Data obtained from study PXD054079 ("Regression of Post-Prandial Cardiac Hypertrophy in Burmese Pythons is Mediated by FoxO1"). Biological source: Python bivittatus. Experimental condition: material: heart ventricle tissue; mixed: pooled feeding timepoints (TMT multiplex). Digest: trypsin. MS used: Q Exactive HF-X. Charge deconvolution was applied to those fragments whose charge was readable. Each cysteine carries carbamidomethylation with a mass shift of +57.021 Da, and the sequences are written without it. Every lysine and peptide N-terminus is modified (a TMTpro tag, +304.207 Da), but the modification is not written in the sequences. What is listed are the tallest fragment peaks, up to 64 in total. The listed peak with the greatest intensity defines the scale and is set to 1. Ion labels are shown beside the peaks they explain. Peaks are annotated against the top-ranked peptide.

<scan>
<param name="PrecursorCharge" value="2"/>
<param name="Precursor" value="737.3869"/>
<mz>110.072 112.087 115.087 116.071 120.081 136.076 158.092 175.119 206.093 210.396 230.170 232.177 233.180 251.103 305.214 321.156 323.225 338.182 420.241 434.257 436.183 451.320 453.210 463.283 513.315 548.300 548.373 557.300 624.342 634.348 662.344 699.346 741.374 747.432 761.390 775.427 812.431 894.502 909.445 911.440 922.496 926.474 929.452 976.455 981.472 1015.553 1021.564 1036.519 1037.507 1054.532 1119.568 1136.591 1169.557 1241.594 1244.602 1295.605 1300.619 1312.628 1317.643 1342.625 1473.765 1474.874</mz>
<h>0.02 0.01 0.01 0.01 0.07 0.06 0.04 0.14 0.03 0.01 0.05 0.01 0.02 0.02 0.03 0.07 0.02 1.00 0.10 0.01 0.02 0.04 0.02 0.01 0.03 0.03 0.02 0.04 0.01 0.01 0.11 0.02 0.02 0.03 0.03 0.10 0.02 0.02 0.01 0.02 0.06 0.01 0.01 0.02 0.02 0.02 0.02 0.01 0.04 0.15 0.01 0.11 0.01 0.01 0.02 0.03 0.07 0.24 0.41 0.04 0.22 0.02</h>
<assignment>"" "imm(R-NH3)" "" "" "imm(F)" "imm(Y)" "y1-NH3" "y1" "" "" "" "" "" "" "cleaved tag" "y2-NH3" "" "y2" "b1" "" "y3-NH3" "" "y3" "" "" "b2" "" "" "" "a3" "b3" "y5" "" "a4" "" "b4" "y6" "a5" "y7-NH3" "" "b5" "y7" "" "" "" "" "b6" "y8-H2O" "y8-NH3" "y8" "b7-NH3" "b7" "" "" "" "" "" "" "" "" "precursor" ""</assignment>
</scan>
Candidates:
* DQNLFVDYR - 99%
Explained intensity: 66%
Protein match: Small ribosomal subunit protein mS40 (MRPS18B, A0A9F2R9H2)
Residues whose order the peaks leave open: none